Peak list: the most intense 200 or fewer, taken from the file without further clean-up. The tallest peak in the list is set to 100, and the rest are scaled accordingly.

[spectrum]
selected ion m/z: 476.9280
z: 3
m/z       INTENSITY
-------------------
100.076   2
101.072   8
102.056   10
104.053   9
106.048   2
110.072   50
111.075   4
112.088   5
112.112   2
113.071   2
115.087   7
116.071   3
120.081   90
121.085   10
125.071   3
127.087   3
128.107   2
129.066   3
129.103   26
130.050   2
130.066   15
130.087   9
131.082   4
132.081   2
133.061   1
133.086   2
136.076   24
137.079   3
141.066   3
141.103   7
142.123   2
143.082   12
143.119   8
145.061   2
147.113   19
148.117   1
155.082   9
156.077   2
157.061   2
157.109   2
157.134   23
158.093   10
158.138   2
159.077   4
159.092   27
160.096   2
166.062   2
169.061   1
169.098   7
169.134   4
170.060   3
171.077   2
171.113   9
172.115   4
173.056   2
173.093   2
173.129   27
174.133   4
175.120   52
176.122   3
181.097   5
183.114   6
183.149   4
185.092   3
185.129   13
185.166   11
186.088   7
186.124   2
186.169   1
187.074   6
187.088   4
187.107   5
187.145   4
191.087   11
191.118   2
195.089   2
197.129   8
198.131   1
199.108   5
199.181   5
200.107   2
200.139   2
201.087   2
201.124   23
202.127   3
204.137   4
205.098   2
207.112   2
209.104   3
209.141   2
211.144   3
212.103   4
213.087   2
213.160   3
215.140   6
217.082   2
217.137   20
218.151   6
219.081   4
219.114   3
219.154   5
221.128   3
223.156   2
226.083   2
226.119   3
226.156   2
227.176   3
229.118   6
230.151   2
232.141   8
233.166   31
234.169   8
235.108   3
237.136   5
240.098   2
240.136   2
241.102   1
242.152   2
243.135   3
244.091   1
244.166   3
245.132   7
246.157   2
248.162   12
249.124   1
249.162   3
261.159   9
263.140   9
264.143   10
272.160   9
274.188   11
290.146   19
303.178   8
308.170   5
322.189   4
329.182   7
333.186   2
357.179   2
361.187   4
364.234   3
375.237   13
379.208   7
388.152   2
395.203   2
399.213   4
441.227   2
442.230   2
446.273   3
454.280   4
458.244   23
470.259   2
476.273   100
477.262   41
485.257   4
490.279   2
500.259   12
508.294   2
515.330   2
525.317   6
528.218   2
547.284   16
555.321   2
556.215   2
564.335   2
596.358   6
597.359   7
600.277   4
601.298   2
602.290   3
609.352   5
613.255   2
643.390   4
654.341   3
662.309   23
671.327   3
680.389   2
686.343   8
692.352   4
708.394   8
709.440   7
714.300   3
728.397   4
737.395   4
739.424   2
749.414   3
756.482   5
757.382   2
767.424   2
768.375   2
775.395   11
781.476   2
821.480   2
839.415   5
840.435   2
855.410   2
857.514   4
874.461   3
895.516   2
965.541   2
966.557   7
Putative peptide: AILAGEVLDGDTVR
Confidence: 99%
Next best: n/a
Modified residues: none
Monoisotopic mass: 1427.7620 Da
Precursor error: +0.1 ppm
Explained intensity: 14%
Backbone bonds with an ion: 8 of 13
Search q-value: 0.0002
Protein: Chaperone protein ClpB (clpB, A0ABY3Z426)
Observed mass: 1427.762 Da
Order not fixed by the main ion series: A1-I2, L3-E6, G10-D11
Ions assigned:
y1	175.120
y2	274.188
y3	375.237
y5	547.284
y6	662.309
y7	775.395
y8	874.461
b2	185.129
b6	555.321
y1-H2O	157.109
y1-NH3	158.093
y7-H2O	757.382
a2	157.134
E immonium	102.056
R-NH3 immonium	112.088
a2 isotope	158.138
y1 isotope	176.122

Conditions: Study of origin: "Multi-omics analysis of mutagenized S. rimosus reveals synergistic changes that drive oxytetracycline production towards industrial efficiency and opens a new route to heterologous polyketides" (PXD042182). Organism of origin: Streptomyces rimosus subsp. rimosus. Conditions of this sample: material: cells. Protease: trypsin. Source instrument: Q Exactive HF. Note that fragments of known charge are reported as if singly charged.